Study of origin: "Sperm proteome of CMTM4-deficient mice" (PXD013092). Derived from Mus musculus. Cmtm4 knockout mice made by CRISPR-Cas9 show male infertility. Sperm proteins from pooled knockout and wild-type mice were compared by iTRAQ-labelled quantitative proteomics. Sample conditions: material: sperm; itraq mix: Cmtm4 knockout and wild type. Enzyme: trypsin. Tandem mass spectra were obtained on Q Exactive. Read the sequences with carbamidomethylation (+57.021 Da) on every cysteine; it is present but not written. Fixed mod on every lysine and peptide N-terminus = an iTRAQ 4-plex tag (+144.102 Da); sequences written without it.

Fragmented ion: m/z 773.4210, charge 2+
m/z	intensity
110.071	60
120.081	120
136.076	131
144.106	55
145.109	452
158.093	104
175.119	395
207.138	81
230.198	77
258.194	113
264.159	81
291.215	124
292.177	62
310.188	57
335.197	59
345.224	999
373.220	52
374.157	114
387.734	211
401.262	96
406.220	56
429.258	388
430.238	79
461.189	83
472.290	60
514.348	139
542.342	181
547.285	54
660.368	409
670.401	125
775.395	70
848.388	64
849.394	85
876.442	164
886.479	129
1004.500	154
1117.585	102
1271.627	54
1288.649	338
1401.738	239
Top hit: IGNLQTDLSDGLR, 99%
Chemical formula: C62[13C]3H112N19[15N]O23; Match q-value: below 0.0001; From protein: Filamin-B (Flnb, Q80X90); Position in protein: 37-49; Taxon: Mus musculus; Neutral mass: 1544.827 Da; Residues whose order the peaks leave open: G2-N3, S9-D10, G11-L12
Explained peaks:
m/z 145.109: whole tag
m/z 158.093: y1-NH3
m/z 175.119: y1
m/z 230.198: a1
m/z 258.194: b1
m/z 345.224: y3
m/z 401.262: a3
m/z 429.258: b3
m/z 514.348: a4
m/z 542.342: b4
m/z 547.285: y5
m/z 660.368: y6
m/z 670.401: b5
m/z 775.395: y7
m/z 876.442: y8
m/z 886.479: b7
m/z 1004.500: y9
m/z 1117.585: y10
m/z 1271.627: y12-NH3
m/z 1288.649: y12